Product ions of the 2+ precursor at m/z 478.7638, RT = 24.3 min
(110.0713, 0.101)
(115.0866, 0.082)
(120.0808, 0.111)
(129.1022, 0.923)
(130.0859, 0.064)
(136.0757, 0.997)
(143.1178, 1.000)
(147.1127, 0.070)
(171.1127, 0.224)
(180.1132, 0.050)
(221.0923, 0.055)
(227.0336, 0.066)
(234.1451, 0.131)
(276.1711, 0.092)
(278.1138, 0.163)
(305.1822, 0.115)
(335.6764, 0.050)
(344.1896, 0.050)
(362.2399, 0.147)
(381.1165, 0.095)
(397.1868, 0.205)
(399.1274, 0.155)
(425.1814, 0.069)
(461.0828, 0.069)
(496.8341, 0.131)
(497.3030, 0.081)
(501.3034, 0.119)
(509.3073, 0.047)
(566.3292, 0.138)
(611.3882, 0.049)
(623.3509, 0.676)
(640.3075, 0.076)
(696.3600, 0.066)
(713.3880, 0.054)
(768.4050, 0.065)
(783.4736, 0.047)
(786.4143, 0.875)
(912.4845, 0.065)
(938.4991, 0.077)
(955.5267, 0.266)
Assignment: AVYGGFKSK (confident, 99%)
Modified residues: none
Calculated monoisotopic mass: 955.5127 Da
Explained intensity: 74%
Cleavages seen: 7 of 8
From protein: All-trans-retinol dehydrogenase [NAD(+)] ADH1B (ADH1B, P00325)
Taxon: Homo sapiens
Precursor neutral mass: 955.513 Da
Residues the ladder does not order: A1-V2
Identified fragments:
120.0808  imm F
129.1022  y1-18
130.0859  y1-17
136.0757  imm Y
143.1178  a2
147.1127  y1
171.1127  b2
221.0923  internal YG
234.1451  y2
276.1711  internal FK
278.1138  internal YGG
362.2399  y3
425.1814  internal YGGF
509.3073  y4
566.3292  y5
623.3509  y6
768.4050  y7-18
786.4143  y7

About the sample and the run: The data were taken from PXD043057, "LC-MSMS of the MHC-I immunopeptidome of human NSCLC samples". Species sampled: Homo sapiens. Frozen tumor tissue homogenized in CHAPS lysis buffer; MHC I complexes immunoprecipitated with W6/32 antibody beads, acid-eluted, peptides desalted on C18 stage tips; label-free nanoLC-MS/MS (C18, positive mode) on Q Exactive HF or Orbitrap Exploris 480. Recorded for this sample: material: lung tumor tissue; clinical group: non-small cell lung carcinoma; extract: MHC class I immunoprecipitation (W6/32), eluted peptides. No enzymatic digestion preceded the measurement of these peptides.